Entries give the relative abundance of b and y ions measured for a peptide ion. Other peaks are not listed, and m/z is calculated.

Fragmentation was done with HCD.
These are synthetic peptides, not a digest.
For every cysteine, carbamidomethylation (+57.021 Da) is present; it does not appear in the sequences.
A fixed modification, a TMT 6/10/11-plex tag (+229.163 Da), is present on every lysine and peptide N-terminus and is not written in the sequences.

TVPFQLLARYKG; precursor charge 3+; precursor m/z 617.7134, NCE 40
331.218,"719" b1;
430.286,"979" b2;
433.297,"190" y2;
468.795,"40" y6^2;
525.337,"40" y7^2;
527.339,"40" b3;
589.366,"60" y8^2;
596.361,"360" y3;
628.390,"70" b9^2;
662.901,"30" y9^2;
674.407,"370" b4;
711.427,"999" y10^2;
752.462,"30" y4;
760.961,"240" y11^2;
802.466,"370" b5;
823.499,"70" y5;
915.550,"140" b6;
936.583,"70" y6;
1028.634,"30" b7;
1049.667,"50" y7;
1099.671,"20" b8;
1177.725,"40" y8;
1324.794,"40" y9;
1421.847,"160" y10

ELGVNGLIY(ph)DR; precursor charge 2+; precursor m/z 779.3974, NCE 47
175.119,"999" y1;
290.146,"80" y2;
359.213,"959" b1;
472.297,"300" b2;
529.318,"599" b3;
533.176,"110" y3;
628.387,"240" b4;
646.260,"60" y4;
742.430,"200" b5;
799.451,"340" b6;
816.365,"100" y6;
912.535,"80" b7;
930.408,"20" y7;
1086.498,"30" y9;
1199.582,"20" y10

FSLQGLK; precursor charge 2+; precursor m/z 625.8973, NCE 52
376.276,"649" y1;
377.239,"909" b1;
464.271,"999" b2;
489.360,"100" y2;
546.381,"220" y3;
577.355,"220" b3;
674.440,"50" y4;
705.413,"150" b4;
762.435,"70" b5

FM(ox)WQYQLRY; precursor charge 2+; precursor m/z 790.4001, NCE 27
182.081,"108" y1;
338.182,"169" y2;
377.239,"999" b1;
451.266,"138" y3;
524.274,"323" b2;
579.325,"108" y4;
699.863,"753" b8^2;
710.353,"215" b3;
742.388,"323" y5;
838.412,"476" b4;
870.447,"246" y6;
1001.475,"338" b5;
1056.526,"384" y7;
1129.534,"338" b6;
1203.562,"307" y8;
1242.618,"246" b7

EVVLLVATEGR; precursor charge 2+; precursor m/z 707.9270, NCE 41
175.119,"649" y1;
232.140,"589" y2;
359.213,"909" b1;
361.183,"50" y3;
458.281,"629" b2;
462.231,"80" y4;
533.268,"140" y5;
557.350,"709" b3;
632.336,"130" y6;
670.434,"999" b4;
745.420,"140" y7;
783.518,"589" b5;
858.504,"200" y8;
882.586,"180" b6;
953.623,"80" b7;
957.573,"220" y9;
1056.641,"250" y10

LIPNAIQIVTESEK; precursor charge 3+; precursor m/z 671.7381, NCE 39
343.254,"140" b1;
376.276,"400" y1;
456.338,"569" b2;
505.318,"210" y2;
592.350,"529" y3;
667.434,"390" b4;
721.393,"250" y4;
738.471,"999" b5;
822.441,"599" y5;
851.555,"430" b6;
921.509,"250" y6;
979.614,"350" b7;
1034.593,"110" y7;
1092.698,"50" b8;
1162.652,"40" y8

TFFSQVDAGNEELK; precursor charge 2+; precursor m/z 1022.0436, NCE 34
331.218,"666" b1;
376.276,"999" y1;
478.286,"611" b2;
489.360,"555" y2;
618.402,"278" y3;
625.355,"444" b3;
712.387,"222" b4;
747.445,"111" y4;
840.445,"333" b5;
861.488,"55" y5;
918.509,"222" y6;
939.514,"222" b6;
989.547,"611" y7;
1054.541,"444" b7;
1104.573,"278" y8;
1125.578,"111" b8;
1203.642,"111" y9;
1418.732,"55" y11

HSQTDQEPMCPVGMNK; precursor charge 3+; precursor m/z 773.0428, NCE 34
291.664,"20" b3^2;
342.187,"40" b4^2;
367.229,"110" b1;
376.276,"140" y1;
389.228,"20" y5^2;
399.701,"150" b5^2;
437.755,"270" y6^2;
454.261,"60" b2;
463.730,"230" b6^2;
490.319,"310" y2;
517.770,"160" y7^2;
528.251,"360" b7^2;
576.778,"400" b8^2;
582.320,"110" b3;
621.359,"170" y3;
631.816,"110" y9^2;
642.298,"80" b9^2;
678.381,"859" y4;
683.367,"90" b4;
722.313,"40" b10^2;
777.449,"160" y5;
798.394,"350" b5;
874.502,"999" y6;
926.453,"210" b6;
1034.532,"160" y7;
1055.495,"669" b7;
1152.548,"20" b8;
1165.573,"30" y8;
1262.626,"100" y9;
1283.589,"90" b9;
1443.619,"40" b10